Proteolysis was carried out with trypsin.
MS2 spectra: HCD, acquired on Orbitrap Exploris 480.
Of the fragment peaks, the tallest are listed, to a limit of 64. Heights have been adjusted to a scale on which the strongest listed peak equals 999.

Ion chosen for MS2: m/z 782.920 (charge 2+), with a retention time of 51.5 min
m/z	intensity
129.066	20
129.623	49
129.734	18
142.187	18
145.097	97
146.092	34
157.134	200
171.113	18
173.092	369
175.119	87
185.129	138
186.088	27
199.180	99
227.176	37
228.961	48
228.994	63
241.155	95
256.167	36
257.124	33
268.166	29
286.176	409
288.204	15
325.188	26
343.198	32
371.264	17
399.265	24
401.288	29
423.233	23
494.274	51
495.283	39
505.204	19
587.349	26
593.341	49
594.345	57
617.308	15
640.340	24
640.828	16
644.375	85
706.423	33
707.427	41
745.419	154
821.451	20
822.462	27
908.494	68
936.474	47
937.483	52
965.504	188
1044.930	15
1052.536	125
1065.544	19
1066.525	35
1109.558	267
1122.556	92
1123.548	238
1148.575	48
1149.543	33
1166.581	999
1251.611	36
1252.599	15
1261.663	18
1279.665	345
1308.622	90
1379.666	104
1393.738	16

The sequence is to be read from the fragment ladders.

Precursor m/z = 782.920, charge = 2+, neutral mass = 1563.825 Da.

y ions in order from the C-terminus, measured from water plus a proton (19.018):
y1 175.119: +156.101 = R
y2 288.204: +113.085 = L/I
y3 401.288: +113.084 = L/I
y 587.349: +186.061 = a gap that may be W, or A + D, or E + G (this step gives no order)
y 644.375: +57.026 = G
y 745.419: +101.044 = T
y 908.494: +163.075 = Y
y 965.504: +57.010 = G
y 1052.536: +87.032 = S
y 1109.558: +57.022 = G
y 1166.581: +57.023 = G
y 1279.665: +113.084 = L/I
Going from the last y ion to the whole peptide (MH+): 285.17 = a gap that may be V + W (this step gives no order)

b ions: N-terminus first, starting mass one proton (1.007):
b2 173.092: +172.085 = a gap that may be A + T (this step gives no order)
b3 286.176: +113.084 = L/I
b4 399.265: +113.089 = L/I

Together the steps give [172.085]LLGGSGYTG[186.061]LLR, with each open stretch written as its mass. Read L as L or I.

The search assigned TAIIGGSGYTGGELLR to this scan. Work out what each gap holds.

The gap of 172.085 is TA, calculated 172.085.
The gap of 186.061 is GE, calculated 186.064.
Total: 1563.826 Da calculated, 1563.825 Da from the precursor.

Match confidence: 99%
Annotation: 175.119 [y1+ +R] | 288.204 [y2+ +L] | 401.288 [y3+ +L] | 587.349 [y5+ +GE] | 644.375 [y6+ +G] | 745.419 [y7+ +T] | 908.494 [y8+ +Y] | 965.504 [y9+ +G] | 1052.536 [y10+ +S] | 1109.558 [y11+ +G] | 1166.581 [y12+ +G] | 1279.665 [y13+ +I] | 640.340 [y13++] | 173.092 [b2+ +TA] | 286.176 [b3+ +I] | 399.265 [b4+ +I] | 1148.575 [y12-H2O+] | 1149.543 [y12-NH3+] | 1261.663 [y13-H2O+] | 268.166 [b3-H2O+] | 145.097 [a2+] | 371.264 [a4+] | 157.134 [int AI-CO] | 171.113 [int IG] | 185.129 [int AI] | 199.180 [int II-CO] | 227.176 [int II]